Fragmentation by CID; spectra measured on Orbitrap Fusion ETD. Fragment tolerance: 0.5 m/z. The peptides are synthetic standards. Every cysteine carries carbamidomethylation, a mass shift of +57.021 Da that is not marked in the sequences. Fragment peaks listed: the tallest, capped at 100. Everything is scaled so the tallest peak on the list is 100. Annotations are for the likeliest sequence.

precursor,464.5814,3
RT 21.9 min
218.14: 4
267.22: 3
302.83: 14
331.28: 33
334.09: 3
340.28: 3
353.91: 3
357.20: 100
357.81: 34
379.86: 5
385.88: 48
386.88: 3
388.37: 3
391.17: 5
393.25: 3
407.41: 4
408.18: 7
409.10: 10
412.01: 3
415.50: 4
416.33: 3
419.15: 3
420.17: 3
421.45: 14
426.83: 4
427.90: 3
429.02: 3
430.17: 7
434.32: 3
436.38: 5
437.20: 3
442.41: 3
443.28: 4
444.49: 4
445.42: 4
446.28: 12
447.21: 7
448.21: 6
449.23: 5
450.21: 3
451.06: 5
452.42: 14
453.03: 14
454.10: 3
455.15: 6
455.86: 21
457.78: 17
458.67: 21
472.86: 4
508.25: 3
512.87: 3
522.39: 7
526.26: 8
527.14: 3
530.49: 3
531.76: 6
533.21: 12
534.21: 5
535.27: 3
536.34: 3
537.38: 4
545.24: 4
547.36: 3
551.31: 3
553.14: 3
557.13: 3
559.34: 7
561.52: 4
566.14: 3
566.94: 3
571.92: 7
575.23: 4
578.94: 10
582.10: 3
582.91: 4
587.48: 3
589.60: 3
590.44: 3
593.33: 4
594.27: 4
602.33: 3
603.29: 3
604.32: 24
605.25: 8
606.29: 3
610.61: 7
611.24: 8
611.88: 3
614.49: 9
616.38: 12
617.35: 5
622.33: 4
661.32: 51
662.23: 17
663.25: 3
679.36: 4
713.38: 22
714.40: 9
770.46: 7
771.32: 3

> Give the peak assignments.
218.14 = y2 +AK; 331.28 = y3 +L; 559.34 = y5 +EV; 616.38 = y6 +G; 713.38 = y7 +P; 357.20 = y7^2; 770.46 = y8 +G; 385.88 = y8^2; 421.45 = y9^2 +A; 409.10 = b4; 551.31 = b6 +AA; 622.33 = b7 +A; 679.36 = b8 +G; 533.21 = b6-H2O; 604.32 = b7-H2O; 302.83 = b7-H2O^2; 661.32 = b8-H2O; 578.94 = b13-H2O^2; 614.49 = b14-H2O^2; 458.67 = precursor-H2O^3; 534.21 = b6-H2O 13C; 605.25 = b7-H2O 13C; 617.35 = y6 13C; 662.23 = b8-H2O 13C; 714.40 = y7 13C; 771.32 = y8 13C

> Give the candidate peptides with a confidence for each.
EAAHAAAGPGEVLAK (0.99)

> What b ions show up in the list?
b4, b6, b7 and b8.

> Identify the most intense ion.
m/z 357.20 represents y7^2, namely the last 7 residues (PGEVLAK), charge 2+.

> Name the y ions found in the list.
y2, y3, y5, y6, y7, y8 and y9.

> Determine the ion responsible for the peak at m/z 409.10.
m/z 409.10 = b4; the first 4 residues (EAAH), charge 1+.